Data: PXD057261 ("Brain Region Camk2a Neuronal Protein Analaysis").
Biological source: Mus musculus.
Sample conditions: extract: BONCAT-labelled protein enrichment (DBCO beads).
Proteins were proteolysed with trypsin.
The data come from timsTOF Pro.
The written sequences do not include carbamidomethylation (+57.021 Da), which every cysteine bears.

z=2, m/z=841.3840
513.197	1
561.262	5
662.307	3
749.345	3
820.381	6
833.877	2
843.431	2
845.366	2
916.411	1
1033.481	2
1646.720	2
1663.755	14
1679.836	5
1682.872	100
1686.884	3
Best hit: QSSGSTTNVASTPSDSR
Match confidence: highly likely, 90%
Next best: none in contention
Modifications: none; Formula: C64H108N22O31; Theoretical neutral mass: 1680.7551 Da; Error: -1.0 ppm; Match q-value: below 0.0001; Organism: Mus musculus
Assignments: 820.381 -> y8, 561.262 -> y5, 749.345 -> y7, 662.307 -> y6, 845.366 -> b9-NH3, 1033.481 -> y10, 916.411 -> b10-NH3